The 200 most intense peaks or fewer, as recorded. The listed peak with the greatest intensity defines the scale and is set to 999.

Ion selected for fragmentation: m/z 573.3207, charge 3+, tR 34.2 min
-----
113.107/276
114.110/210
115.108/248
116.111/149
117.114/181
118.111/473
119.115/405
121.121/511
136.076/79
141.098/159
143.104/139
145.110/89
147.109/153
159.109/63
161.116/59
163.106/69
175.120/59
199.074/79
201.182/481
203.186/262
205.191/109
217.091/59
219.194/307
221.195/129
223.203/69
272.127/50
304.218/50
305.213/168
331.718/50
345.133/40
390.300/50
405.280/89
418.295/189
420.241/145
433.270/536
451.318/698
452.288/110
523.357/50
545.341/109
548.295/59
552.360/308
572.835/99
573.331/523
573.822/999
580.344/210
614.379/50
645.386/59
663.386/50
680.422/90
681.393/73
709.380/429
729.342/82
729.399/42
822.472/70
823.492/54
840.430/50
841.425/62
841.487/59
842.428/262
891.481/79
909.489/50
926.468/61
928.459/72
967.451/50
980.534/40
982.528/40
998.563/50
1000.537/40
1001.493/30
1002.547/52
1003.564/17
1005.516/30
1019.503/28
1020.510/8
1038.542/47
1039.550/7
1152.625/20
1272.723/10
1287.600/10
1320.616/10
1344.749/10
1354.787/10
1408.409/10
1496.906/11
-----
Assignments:
* 451.318 = y1 +K(+304.21)
* 552.360 = y2 +T
* 680.422 = y3 +Q
* 433.270 = b1 +(+304.21)-Q
* 580.344 = b2 +F
* 709.380 = b3 +E
* 822.472 = b4 +L
* 909.489 = b5 +S
* 1038.542 = b6 +E
* 663.386 = y3-NH3
* 891.481 = b5-H2O
* 405.280 = a1
* 681.393 = a3
* 305.213 = intact tag
* 113.107 = reporter
* 114.110 = reporter
* 115.108 = reporter
* 116.111 = reporter
* 117.114 = reporter
* 118.111 = reporter
* 119.115 = reporter
* 121.121 = reporter
* 1039.550 = b6 13C
Likeliest peptide: (+304.21)-QFELSEQTK(+304.21) (99%)
Chemical formula: C62[13C]14H124N18[15N]2O24; Theoretical neutral mass: 1716.9508 Da; Bond coverage: 8 of 8; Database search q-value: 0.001; Protein: Deoxyribonuclease TATDN1 (TATDN1, Q6P1N9); Location: 135-143; Measured neutral mass: 1716.940 Da; Order not shown by the fragments: none

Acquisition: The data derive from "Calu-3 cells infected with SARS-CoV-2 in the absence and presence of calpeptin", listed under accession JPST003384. The sample comes from Homo sapiens. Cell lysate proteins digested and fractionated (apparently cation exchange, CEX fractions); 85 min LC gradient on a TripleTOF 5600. Sample details: strain: Calu-3; material: cells. Digestion protease: trypsin. MS used: TripleTOF 5600.